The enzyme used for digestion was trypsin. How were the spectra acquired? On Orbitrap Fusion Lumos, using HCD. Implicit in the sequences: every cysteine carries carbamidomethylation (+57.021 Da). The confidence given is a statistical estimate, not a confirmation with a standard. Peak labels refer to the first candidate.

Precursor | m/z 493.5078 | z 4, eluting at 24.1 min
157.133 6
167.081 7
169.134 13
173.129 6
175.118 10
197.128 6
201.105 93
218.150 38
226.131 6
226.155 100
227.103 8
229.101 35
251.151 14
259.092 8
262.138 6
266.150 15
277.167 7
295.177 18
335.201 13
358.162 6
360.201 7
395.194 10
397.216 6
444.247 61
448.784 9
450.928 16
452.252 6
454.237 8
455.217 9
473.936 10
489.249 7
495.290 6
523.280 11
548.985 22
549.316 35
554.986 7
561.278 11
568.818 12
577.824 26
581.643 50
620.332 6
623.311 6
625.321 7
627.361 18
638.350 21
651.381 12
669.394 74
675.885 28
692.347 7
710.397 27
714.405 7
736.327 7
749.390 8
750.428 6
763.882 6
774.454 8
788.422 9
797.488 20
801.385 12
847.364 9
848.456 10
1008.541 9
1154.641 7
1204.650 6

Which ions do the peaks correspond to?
{"169.134": "int PV-CO", "197.128": "int PV", "201.105": "a2", "218.150": "y2", "226.155": "int PK", "227.103": "int PE", "229.101": "b2", "259.092": "int EE", "262.138": "b5-H3PO4 2+", "335.201": "y6 2+", "358.162": "int VEE", "360.201": "b7-H3PO4 2+", "444.247": "y4", "448.784": "y8 2+", "450.928": "y12 3+", "452.252": "int PKPE", "455.217": "int PVEE", "489.249": "prec-NH3 4+", "568.818": "y10-H2O 2+", "577.824": "y10 2+", "581.643": "y15 3+", "625.321": "y16 3+", "627.361": "y11 2+", "651.381": "y6-H2O", "669.394": "y6", "675.885": "y12 2+", "710.397": "y13-H3PO4 2+", "797.488": "y7", "1154.641": "y10", "1204.650": "b11-H3PO4"}

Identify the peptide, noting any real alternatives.
PMPKS(ph)PVEEVKPKPEAK [almost certain, 99%]

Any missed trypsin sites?
Total missed: 1 (after K4).

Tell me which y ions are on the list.
y2, y4, y6, y7, y8, y10, y11, y12, y15 and y16.